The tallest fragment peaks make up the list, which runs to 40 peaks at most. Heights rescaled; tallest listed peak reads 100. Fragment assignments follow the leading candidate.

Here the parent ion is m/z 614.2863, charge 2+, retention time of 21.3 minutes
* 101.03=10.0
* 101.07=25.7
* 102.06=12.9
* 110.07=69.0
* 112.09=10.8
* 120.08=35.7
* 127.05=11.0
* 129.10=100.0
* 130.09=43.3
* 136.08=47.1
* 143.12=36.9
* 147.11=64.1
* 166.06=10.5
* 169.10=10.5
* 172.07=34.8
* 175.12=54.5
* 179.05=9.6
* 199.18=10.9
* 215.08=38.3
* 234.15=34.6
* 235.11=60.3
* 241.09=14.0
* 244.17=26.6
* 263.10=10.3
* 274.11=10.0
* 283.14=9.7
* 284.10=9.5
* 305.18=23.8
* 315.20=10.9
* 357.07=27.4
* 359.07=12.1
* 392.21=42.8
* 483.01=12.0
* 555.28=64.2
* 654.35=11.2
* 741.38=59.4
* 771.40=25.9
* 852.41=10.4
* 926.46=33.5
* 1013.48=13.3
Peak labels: y1 = 147.11 | y2 = 234.15 | y3 = 305.18 | y4 = 392.21 | y5 = 555.28 | y6 = 654.35 | y7 = 741.38 | y9 = 926.46 | b1 = 101.03 | b2 = 215.08 | y1-H2O = 129.10 | y1-NH3 = 130.09 | y8-NH3 = 852.41 | b3-H2O = 284.10 | a3 = 274.11 | imm Q = 101.07 | imm Y = 136.08
Hits:
1. (+43.01)-GNSGQSVYSASK	0.99
Molecular formula: C49H78N16O21
Monoisotopic mass: 1226.5527 Da
Error: +4.3 ppm
Intensity explained: 54%
Protein: 3-oxoacyl-[acyl-carrier-protein] reductase (CBR4, Q8N4T8)
Residues: 141-152
Taxon: Homo sapiens

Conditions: Sampled organism(s): Homo sapiens. Experimental condition: material: liver tissue; method: LC-MS/MS, Q Exactive HF. Proteins were proteolysed with trypsin. Tandem mass spectra were obtained by HCD.